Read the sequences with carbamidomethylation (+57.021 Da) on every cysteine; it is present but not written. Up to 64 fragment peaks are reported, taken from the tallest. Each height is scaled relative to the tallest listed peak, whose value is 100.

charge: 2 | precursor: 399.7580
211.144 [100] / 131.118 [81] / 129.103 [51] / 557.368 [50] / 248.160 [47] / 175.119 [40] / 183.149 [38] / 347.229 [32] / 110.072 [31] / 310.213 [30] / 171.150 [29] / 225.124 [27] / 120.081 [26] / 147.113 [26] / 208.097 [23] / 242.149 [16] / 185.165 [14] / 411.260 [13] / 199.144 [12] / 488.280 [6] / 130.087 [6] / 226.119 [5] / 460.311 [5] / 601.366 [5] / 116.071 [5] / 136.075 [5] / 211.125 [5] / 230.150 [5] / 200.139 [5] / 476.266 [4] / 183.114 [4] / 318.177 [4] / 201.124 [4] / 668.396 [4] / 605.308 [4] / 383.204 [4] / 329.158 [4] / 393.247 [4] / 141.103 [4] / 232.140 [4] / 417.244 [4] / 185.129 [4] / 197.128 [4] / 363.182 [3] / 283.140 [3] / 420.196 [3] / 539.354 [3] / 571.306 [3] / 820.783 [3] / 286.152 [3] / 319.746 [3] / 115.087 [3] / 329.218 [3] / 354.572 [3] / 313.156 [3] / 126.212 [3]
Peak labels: 147.113 [y1], 248.160 [y2], 347.229 [y3], 460.311 [y4], 557.368 [y5], 242.149 [b2], 129.103 [y1-H2O], 130.087 [y1-NH3], 230.150 [y2-H2O], 329.218 [y3-H2O], 539.354 [y5-H2O], 668.396 [y6-NH3], 225.124 [b2-NH3], 310.213 [int PLV], 411.260 [int PLVT]
Top candidate: LQPLVTK
P(correct): 99%
Mods: none | Observed mass: 797.501 Da

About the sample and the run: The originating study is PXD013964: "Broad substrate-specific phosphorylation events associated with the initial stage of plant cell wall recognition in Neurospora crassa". The sample originates from Neurospora crassa. Sample details: strain: FGSC 2489; genotype: wild type; medium: Vogel's salts, pre-grown on 2% sucrose; treatment: D-galacturonic acid + L-rhamnose; dose: 1 mM each; time: 2 minute. The proteins had been digested by trypsin. Instrument for these spectra: Q Exactive.